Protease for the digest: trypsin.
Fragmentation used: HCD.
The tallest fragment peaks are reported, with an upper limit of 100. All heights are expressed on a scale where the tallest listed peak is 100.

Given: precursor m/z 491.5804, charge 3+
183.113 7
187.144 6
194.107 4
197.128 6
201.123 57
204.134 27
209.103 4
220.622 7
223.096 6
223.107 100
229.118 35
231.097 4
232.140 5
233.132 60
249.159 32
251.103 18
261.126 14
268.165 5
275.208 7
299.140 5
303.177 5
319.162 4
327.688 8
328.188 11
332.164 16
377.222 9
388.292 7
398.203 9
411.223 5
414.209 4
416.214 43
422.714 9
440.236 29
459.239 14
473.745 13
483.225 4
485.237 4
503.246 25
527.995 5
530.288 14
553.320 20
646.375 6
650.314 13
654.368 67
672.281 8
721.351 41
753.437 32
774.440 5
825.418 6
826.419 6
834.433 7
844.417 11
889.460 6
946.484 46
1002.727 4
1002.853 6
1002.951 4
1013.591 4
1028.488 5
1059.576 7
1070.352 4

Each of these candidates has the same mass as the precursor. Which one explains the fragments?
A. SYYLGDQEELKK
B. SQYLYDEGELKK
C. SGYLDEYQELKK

The peptide is SYYLGDQEELKK (A).

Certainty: near certain
Marked peaks:
- 223.107: a2
- 251.103: b2
- 275.208: y2
- 388.292: y3
- 473.745: y8(2+)
- 530.288: y9(2+)
- 646.375: y5
- 774.440: y6
- 889.460: y7
- 946.484: y8
- 1059.576: y9
Likely co-fragmented peptide: M(+15.99)IAFSPDGK [z=2] - y2 204.134, b2 261.126, y3 319.162, b3 332.164, y4 416.214, y5 503.246, y6 650.314, y7 721.351, y8 834.433